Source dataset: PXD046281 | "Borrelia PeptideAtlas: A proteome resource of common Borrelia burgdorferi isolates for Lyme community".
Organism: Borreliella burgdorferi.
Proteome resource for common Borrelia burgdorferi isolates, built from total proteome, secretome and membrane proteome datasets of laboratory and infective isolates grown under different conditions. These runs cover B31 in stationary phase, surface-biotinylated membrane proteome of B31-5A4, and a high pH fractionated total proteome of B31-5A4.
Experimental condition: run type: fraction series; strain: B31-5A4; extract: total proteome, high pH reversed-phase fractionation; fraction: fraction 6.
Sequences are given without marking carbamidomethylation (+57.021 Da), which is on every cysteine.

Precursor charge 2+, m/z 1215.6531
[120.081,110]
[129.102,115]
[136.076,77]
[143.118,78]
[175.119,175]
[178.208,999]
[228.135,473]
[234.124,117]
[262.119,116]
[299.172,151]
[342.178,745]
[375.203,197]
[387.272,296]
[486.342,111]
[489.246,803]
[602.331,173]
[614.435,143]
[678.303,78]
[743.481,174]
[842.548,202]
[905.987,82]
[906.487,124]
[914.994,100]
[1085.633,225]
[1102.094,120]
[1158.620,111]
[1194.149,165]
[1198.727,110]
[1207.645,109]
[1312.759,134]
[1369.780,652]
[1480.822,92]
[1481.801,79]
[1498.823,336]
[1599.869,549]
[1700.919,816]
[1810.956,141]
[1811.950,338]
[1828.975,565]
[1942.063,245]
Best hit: (ac)-AIN(deam)FIQTTEGNLNEVEKVLVR
Certainty: 0.99
Modified residues: acetylation on the N-terminus and deamidation on N3
Elemental formula: C107H176N28O36
Precursor mass error: +4.7 ppm
Marked peaks:
120.081	immonium F
175.119	y1
228.135	internal NL
342.178	internal NLN
387.272	y3
486.342	y4
614.435	y5
743.481	y6
842.548	y7
905.987	y16-H2O^2+
906.487	y16-NH3^2+
914.994	y16^2+
1085.633	y9
1198.727	y10
1312.759	y11
1369.780	y12
1480.822	y13-H2O
1481.801	y13-NH3
1498.823	y13
1599.869	y14
1700.919	y15
1810.956	y16-H2O
1811.950	y16-NH3
1828.975	y16
1942.063	y17